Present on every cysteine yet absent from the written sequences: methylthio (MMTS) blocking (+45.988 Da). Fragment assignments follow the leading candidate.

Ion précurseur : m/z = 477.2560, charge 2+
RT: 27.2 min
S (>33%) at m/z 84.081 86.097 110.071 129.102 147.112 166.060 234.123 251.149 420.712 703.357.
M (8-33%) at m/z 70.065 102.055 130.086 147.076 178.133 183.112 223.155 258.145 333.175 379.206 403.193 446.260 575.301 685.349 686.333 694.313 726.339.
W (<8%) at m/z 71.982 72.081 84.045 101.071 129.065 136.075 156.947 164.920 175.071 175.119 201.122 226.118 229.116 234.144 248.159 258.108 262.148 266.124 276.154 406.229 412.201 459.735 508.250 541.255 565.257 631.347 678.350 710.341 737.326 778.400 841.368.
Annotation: immonium E-H2O at 84.045, immonium K-NH3 at 84.081, immonium L/I at 86.097, immonium Q at 101.071, immonium E at 102.055, immonium H at 110.071, y1-H2O+ at 129.102, y1-NH3+ at 130.086, y1+ at 147.112, a2+ at 223.155, b2+ at 251.149, internal QE at 258.108, y2-H2O+ at 258.145, internal HQ at 266.124, y2+ at 276.154, y3+ at 333.175, b3+ at 379.206, y7-NH3++ at 412.201, y7++ at 420.712, y4+ at 446.260, b4+ at 508.250, y5+ at 575.301, b6+ at 678.350, y6-H2O+ at 685.349, y6-NH3+ at 686.333, y6+ at 703.357
Interpretation: LHQELGEK (almost certain)
Mods: none | Molecular formula: C41H68N12O14 | Calculated mass: 952.4978 Da | Backbone bonds with an ion: 7 of 7 | Observed mass: 952.497 Da

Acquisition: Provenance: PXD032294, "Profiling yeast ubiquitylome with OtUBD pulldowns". Sample: Saccharomyces cerevisiae. Sample conditions: material: whole cell lysate, affinity pulldown eluate; medium: YPD; time: mid-exponential phase. Protein cleavage by trypsin. What were the spectra measured on? Q Exactive.